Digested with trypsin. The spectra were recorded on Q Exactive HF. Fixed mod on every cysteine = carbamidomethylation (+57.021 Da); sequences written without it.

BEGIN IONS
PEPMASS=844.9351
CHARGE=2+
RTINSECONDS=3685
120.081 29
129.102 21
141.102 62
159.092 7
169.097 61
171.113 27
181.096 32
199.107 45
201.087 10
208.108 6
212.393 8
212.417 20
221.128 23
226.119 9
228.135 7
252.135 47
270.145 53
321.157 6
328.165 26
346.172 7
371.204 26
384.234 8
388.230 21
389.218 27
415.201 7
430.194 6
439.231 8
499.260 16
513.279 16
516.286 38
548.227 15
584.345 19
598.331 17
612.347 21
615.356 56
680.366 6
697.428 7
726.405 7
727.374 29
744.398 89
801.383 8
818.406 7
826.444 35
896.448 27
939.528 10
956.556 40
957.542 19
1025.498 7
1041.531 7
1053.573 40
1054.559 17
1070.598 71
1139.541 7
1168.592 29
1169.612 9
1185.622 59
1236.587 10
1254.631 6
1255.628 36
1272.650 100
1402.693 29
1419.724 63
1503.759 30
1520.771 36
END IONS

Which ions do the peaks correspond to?
y3+ +RVN 388.230
y4+ +Q 516.286
y5+ +V 615.356
y6+ +E 744.398
y8+ +LV 956.556
y9+ +N 1070.598
y10+ +D 1185.622
y11+ +S 1272.650
y12+ +F 1419.724
y13+ +T 1520.771
b2+ +AP 169.097
b3+ +T 270.145
y3-NH3+ 371.204
y4-NH3+ 499.260
y5-NH3+ 598.331
y6-NH3+ 727.374
y7-NH3+ 826.444
y8-NH3+ 939.528
y9-NH3+ 1053.573
y10-NH3+ 1168.592
y11-H2O+ 1254.631
y11-NH3+ 1255.628
y12-NH3+ 1402.693
b3-H2O+ 252.135
a2+ 141.102
internal-PT-CO 171.113
internal-PT-H2O 181.096
internal-PT 199.107
internal-NL 228.135
internal-VQR 384.234
internal-SDNL 430.194
internal-EVQR 513.279
immonium F 120.081

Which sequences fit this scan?
1) APTFSDNLVEVQRVN [almost certain]
Probably co-isolated: GDKVAIIWEGDNPNESEQITYR, charge 3, m/z 845.41; its peaks: y3+ 439.231, b7+ 697.428, y7+ 896.448, y10+ 1236.587